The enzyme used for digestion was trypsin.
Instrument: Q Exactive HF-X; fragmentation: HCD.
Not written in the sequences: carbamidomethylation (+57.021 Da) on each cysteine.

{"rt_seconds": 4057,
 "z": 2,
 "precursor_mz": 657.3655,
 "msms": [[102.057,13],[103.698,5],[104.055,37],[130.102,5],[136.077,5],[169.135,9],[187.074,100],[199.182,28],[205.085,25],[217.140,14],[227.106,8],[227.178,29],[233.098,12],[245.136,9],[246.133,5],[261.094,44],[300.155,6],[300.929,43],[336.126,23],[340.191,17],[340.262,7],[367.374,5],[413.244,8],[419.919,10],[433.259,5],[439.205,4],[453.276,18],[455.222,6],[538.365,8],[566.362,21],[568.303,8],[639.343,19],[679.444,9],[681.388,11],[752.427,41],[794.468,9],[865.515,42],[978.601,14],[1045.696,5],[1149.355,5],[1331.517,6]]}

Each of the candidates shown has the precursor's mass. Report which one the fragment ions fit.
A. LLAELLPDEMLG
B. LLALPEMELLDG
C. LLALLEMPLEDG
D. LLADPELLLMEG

D: LLADPELLLMEG.

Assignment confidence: high
Peak annotations:
mz,ion
102.06,immonium E
104.06,immonium M
187.07,y(2)-H2O
199.18,a(2)
205.09,y(2)
217.14,int. LM-CO
227.11,int. PE
227.18,b(2)
233.10,int. ME-CO
245.14,int. LM
261.09,int. ME
336.13,y(3)
340.19,int. PEL
340.26,int. LLL
413.24,b(4)
453.28,int. PELL
455.22,int. DPEL
566.36,int. PELLL
639.34,b(6)
752.43,b(7)
865.52,b(8)
978.60,b(9)